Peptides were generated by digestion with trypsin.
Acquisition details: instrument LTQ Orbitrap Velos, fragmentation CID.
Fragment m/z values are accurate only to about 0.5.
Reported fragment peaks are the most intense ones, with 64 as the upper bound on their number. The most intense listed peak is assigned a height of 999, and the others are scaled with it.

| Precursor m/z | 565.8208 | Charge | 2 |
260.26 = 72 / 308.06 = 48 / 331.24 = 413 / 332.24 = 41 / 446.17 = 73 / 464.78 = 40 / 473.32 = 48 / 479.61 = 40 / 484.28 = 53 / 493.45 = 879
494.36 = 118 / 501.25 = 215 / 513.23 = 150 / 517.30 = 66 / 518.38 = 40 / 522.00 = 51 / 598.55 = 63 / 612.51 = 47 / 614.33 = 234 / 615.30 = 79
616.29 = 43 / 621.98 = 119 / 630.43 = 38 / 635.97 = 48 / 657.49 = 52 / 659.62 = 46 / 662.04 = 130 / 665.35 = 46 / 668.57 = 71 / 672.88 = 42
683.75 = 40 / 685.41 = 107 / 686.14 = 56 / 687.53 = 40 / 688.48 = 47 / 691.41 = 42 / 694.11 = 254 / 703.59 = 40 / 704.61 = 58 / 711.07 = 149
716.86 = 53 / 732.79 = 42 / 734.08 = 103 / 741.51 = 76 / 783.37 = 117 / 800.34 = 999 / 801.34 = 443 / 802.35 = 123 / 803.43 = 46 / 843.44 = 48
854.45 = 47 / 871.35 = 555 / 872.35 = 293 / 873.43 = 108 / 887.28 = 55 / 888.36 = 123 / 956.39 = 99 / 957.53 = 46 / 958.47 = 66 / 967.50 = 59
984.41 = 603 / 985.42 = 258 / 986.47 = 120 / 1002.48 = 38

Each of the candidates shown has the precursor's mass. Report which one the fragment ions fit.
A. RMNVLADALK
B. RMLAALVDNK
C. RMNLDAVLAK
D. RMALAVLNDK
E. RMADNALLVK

A: RMNVLADALK. A count of matched b and y ions gives 13 for A, 3 for B, 7 for C, 3 for D and 4 for E.

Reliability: high
Fragment matches: [(331.24, "y3"), (446.17, "y4"), (517.30, "y5"), (630.43, "y6"), (501.25, "b4"), (614.33, "b5"), (685.41, "b6"), (800.34, "b7"), (871.35, "b8"), (984.41, "b9"), (484.28, "b4-NH3"), (783.37, "b7-NH3"), (854.45, "b8-NH3"), (967.50, "b9-NH3"), (473.32, "a4"), (615.30, "b5 iso1"), (801.34, "b7 iso1"), (872.35, "b8 iso1"), (985.42, "b9 iso1")]